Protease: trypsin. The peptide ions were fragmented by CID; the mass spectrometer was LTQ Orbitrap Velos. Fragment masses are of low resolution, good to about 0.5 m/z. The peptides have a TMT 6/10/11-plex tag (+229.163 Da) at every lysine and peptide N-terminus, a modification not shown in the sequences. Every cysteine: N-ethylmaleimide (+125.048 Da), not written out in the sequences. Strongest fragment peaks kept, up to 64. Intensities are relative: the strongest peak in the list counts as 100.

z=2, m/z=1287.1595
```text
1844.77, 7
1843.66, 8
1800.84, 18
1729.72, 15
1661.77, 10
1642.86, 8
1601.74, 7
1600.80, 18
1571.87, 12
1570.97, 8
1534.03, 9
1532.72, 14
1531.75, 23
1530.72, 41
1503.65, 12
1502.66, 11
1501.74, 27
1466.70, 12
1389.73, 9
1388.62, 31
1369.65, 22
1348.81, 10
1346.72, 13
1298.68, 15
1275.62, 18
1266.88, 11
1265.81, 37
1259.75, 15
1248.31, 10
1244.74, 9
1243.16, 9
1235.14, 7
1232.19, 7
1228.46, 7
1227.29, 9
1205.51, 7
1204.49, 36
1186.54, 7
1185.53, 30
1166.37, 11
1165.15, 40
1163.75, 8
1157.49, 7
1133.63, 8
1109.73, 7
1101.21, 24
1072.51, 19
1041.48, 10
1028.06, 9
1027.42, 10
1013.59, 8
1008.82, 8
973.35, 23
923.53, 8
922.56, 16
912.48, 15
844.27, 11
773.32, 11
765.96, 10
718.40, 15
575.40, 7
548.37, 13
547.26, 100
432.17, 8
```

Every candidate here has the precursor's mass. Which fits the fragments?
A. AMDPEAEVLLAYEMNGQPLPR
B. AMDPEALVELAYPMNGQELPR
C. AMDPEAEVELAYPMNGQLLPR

Best fit: A
Number of matched b and y ions: 21 for A, 15 for B and 12 for C.

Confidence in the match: secure, 99%
Peak assignments:
432.17  b2
547.26  b3
548.37  b3 13C
773.32  b5
844.27  b6
912.48  y8
973.35  b7
1041.48  y9
1072.51  b8
1157.49  a9
1185.53  b9
1204.49  y10
1205.51  y10 13C
1275.62  y11
1298.68  b10
1369.65  b11
1388.62  y12
1389.73  y12 13C
1501.74  y13
1502.66  y13 13C
1600.80  y14
1601.74  y14 13C
1661.77  b13
1729.72  y15
1800.84  y16